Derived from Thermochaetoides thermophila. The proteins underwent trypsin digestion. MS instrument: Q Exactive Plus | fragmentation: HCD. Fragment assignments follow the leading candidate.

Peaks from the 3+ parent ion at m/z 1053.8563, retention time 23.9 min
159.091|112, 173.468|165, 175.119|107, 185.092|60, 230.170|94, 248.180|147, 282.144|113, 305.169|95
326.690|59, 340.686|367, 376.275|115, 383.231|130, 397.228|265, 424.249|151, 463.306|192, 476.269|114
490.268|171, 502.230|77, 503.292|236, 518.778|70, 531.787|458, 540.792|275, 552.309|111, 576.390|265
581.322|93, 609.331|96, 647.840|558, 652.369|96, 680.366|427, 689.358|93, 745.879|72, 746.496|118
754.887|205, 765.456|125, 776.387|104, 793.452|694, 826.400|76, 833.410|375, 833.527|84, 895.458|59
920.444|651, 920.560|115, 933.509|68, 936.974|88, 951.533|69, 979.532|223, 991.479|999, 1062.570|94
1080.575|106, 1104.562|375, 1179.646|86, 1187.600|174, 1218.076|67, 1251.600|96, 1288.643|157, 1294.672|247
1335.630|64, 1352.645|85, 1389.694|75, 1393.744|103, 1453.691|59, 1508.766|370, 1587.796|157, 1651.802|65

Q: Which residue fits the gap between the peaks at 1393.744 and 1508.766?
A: The step is 115.022; aspartate (D) has residue mass 115.027 and matches it.

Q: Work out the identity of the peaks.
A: y1 (175.119), y4 (503.292), y6 (689.358), y7 (776.387), y8 (833.410), y9 (920.444), y10 (991.479), y11 (1104.562), y12 (1251.600), y13 (1352.645), y14 (1453.691), y16 (1651.802), y16^2 (826.400), b2 (424.249), b3 (552.309), b4 (609.331), b4^2 (305.169), b5 (680.366), b5^2 (340.686), b6 (793.452), b6^2 (397.228), b7 (979.532), b7^2 (490.268), b8 (1080.575), b8^2 (540.792), b9 (1179.646), b10 (1294.672), b10^2 (647.840), b11 (1393.744), b12 (1508.766), b12^2 (754.887), y12-CH4SO (1187.600), y13-CH4SO (1288.643), y13-NH3 (1335.630), y14-CH4SO (1389.694), b8-H2O (1062.570), b8-H2O^2 (531.787), b9-H2O^2 (581.322), b12-H2O^2 (745.879), b13-H2O (1587.796), b15-H2O^2 (895.458), a5 (652.369), a6 (765.456), a7 (951.533), int WTVD (502.230), imm. W (159.091), whole tag (230.170)

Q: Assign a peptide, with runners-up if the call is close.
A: [TMT6plex]-GHQGAIWTVDVDPTTTM[Oxidation]IASGSADNTIR, high

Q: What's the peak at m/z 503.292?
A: That peak, m/z 503.292, is y4: the last 4 residues (NTIR), charge 1+.

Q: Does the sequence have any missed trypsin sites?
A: No site was missed.

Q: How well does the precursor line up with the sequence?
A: Calc. m/z 1053.8575, error -1.1 ppm.